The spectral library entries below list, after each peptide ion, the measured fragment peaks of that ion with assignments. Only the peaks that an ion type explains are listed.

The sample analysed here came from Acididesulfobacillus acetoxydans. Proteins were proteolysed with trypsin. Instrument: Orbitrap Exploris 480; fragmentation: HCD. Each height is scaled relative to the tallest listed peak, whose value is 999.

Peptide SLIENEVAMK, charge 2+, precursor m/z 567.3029
[101.108 61] = imm(K)
[102.056 65] = imm(E)
[104.053 50] = imm(M)
[129.103 646] = y1-H2O
[130.087 51] = y1-NH3
[147.113 134] = y1
[173.130 999] = a2
[201.124 422] = b2
[278.155 90] = y2
[314.208 46] = b3
[349.191 135] = y3
[414.199 60] = int NEVA
[448.262 54] = y4
[577.304 58] = y5
[691.348 368] = y6
[802.374 96] = y7-H2O
[820.392 593] = y7
[933.477 591] = y8
How sure: 99%

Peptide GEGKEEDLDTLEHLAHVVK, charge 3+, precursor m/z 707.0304
[102.055 141] = imm(E)
[110.072 520] = imm(H)
[129.103 999] = y1-H2O
[130.087 278] = y1-NH3
[147.113 573] = y1
[159.079 133] = a2
[173.129 303] = y3++
[185.130 166] = int LA
[186.124 351] = int GK
[187.072 127] = b2
[246.183 401] = y2
[372.187 123] = b4
[402.250 266] = y7++
[501.237 144] = b5
[553.344 189] = y5
[573.836 288] = y10++
[666.432 187] = y6
[687.889 117] = y12++
[701.359 484] = p-NH3+++
[727.326 176] = b13++
[745.288 134] = b7
[801.414 122] = y14-NH3++
[803.501 308] = y7
[809.922 173] = y14++
[819.393 138] = b15++
[865.437 147] = y15-H2O++
[874.448 443] = y15++
[887.915 366] = b16++
[932.533 192] = y8
[937.463 299] = b17++
[967.006 163] = y17++
[973.425 165] = b9
[986.984 169] = b18++
[1146.651 364] = y10
How sure: 99%

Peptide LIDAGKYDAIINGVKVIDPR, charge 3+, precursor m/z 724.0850
[136.076 75] = imm(Y)
[175.120 60] = y1
[186.125 24] = int GK
[199.182 84] = a2
[227.177 40] = b2
[229.120 20] = int ID
[255.148 27] = y2-NH3
[272.173 999] = y2
[342.205 51] = b3
[357.177 24] = int IDAG
[456.285 38] = int KVID
[644.358 22] = b12++
[835.991 56] = b16++
[930.468 27] = b9-NH3
[947.489 35] = b9
[950.038 176] = b18++
[972.521 44] = y18++
[997.578 27] = y9
[1060.571 54] = b10
[1173.642 27] = b11
[1443.800 27] = b14
How sure: 99%